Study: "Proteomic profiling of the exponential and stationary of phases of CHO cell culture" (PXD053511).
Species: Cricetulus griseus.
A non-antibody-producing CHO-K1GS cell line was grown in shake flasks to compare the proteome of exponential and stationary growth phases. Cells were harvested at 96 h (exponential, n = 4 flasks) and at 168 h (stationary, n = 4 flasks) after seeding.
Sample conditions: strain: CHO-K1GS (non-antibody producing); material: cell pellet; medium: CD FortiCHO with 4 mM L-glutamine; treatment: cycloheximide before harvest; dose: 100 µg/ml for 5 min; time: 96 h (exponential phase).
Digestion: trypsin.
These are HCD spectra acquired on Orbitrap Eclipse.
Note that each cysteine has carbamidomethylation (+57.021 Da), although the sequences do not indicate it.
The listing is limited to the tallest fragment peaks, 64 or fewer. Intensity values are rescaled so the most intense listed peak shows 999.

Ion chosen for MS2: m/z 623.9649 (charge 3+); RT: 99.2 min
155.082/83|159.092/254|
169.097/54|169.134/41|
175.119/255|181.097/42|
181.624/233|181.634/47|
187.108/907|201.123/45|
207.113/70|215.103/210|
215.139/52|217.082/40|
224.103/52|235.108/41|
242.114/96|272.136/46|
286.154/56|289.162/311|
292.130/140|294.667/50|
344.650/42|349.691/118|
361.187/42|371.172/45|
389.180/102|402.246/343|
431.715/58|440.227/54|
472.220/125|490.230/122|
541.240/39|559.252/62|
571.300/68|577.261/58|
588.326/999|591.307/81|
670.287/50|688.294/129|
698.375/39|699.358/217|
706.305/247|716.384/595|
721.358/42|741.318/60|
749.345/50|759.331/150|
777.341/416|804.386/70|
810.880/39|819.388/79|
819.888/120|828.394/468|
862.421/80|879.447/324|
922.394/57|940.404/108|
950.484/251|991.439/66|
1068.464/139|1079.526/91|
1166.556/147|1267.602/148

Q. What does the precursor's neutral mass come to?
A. By the relation M = (m/z − 1.00728) × 3, M is 1868.873 Da.

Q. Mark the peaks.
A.
155.082 internal PG
159.092 Imm-W
175.119 y1
187.108 a2
207.113 internal SF-CO
215.103 b2
217.082 internal SE
224.103 internal PGS-H2O
235.108 internal SF
242.114 internal PGS
272.136 y2-NH3
286.154 y4-NH3++
289.162 y2
292.130 internal YQ
294.667 y4++
389.180 internal PGSF
402.246 y3
431.715 y6-NH3++
440.227 y6++
490.230 internal PGSFT
571.300 y4-NH3
577.261 internal PGSFTS
588.326 y4
699.358 y5-NH3
716.384 y5
819.388 y14-H2O++
819.888 y14-NH3++
828.394 y14++
862.421 y6-NH3
879.447 y6
950.484 y7
991.439 b10
1079.526 y8
1166.556 y9
1267.602 y10

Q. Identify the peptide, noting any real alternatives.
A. DVPGSFTSEAYQWLNR
Match confidence: secure, 99%

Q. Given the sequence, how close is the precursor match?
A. The error is +1.9 ppm relative to the theoretical m/z of 623.9637.

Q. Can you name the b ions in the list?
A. b2 and b10.

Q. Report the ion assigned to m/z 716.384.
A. You are looking at y5 at m/z 716.384, which corresponds to the last 5 residues (QWLNR), charge 1+.

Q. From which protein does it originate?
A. WD repeat-containing protein 75 (H671_2g7111, A0A061ID83), residues 643 to 658 (shared; other genes: 2).